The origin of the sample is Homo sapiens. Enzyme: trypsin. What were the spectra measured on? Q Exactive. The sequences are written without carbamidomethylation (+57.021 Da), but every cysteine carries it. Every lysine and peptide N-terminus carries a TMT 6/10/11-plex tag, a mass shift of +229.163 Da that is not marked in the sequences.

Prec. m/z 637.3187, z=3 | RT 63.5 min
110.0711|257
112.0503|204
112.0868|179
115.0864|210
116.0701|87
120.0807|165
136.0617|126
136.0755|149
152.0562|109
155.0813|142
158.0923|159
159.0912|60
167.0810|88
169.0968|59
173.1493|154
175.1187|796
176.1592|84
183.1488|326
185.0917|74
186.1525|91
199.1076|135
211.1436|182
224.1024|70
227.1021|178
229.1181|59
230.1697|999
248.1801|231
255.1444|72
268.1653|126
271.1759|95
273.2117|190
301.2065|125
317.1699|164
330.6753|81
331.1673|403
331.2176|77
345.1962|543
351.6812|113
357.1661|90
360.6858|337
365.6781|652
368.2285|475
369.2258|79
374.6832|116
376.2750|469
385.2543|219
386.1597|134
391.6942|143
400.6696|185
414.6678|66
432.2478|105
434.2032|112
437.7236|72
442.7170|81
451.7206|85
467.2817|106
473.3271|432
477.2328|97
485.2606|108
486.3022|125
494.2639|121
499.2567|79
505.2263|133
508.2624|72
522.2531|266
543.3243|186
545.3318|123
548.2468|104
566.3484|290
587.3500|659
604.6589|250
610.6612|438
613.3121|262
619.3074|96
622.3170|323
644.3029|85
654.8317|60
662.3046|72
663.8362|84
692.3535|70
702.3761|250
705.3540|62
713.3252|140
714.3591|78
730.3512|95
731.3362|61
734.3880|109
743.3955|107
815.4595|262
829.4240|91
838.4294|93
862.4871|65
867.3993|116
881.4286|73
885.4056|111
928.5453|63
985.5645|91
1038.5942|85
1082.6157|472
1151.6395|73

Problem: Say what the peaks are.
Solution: 175.1187 = y1 +R; 385.2543 = y3 +PI; 486.3022 = y4 +T; 587.3500 = y5 +T; 702.3761 = y6 +D; 815.4595 = y7 +L; 928.5453 = y8 +L; 985.5645 = y9 +G; 1082.6157 = y10 +P; 345.1962 = b1 +D; 505.2263 = b2 +C; 331.1673 = b3++ +R; 414.6678 = b4++ +S(ph); 548.2468 = b7++ +PGL; 662.3046 = b9++ +LD; 158.0923 = y1-NH3; 271.1759 = y2-NH3; 368.2285 = y3-NH3; 1151.6395 = y11-H3PO4; 734.3880 = y13-H3PO4++; 644.3029 = b3-NH3; 730.3512 = b4-H3PO4; 365.6781 = b4-H3PO4++; 442.7170 = b6-H3PO4++; 499.2567 = b7-H3PO4++; 613.3121 = b9-H3PO4++; 663.8362 = b10-H3PO4++; 714.3591 = b11-H3PO4++; 477.2328 = a2; 604.6589 = precursor-H3PO4+++; 268.1653 = int PGL; 112.0868 = imm R-NH3; 230.1697 = whole tag

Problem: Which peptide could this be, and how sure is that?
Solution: DCRS(ph)PGLLDTTPIR (confidence 0.99)

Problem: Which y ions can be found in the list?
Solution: y1, y3, y4, y5, y6, y7, y8, y9 and y10.

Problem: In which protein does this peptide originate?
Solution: Structure-specific endonuclease subunit SLX4 (SLX4, Q8IY92), residues 1466 to 1479.